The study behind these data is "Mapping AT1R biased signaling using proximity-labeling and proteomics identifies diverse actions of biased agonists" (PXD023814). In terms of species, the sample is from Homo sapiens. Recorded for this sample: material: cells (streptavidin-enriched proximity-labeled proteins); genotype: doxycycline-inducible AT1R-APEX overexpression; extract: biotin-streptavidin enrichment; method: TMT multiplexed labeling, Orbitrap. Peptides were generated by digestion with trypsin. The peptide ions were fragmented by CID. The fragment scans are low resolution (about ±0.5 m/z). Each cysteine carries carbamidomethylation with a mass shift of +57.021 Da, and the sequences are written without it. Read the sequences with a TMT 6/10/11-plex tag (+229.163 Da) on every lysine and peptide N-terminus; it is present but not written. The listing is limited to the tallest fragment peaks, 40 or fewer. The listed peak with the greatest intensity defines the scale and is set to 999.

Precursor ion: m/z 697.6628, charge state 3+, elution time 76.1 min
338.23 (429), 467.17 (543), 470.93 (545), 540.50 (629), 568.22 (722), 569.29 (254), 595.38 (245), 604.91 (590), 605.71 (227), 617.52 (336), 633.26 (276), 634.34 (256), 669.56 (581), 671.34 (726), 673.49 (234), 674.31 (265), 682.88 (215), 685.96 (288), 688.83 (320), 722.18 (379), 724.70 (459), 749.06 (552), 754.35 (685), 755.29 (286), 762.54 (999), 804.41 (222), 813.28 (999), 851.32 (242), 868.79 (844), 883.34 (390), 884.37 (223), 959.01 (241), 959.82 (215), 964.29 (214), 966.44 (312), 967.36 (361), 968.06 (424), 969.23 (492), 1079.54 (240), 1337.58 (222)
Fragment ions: y2 (338.23) | y3 (467.17) | y4 (568.22) | y5 (754.35) | y6 (883.34) | b5 (851.32) | b6 (966.44) | b7 (1079.54) | b7^2 (540.50) | b8^2 (604.91) | b9 (1337.58) | b9^2 (669.56) | b10^2 (762.54) | b11^2 (813.28) | b13^2 (959.01) | y4 isotope (569.29) | y5 isotope (755.29) | y6 isotope (884.37)
Likeliest peptide: DYTIEDLEEWTEYR 99%
Calculated mass: 2089.9683 Da
Matched intensity: 51%
Bond coverage: 9 of 13
Protein match: Protein sidekick-2 (SDK2, Q58EX2)
Location: 1159-1172
Measured neutral mass: 2089.967 Da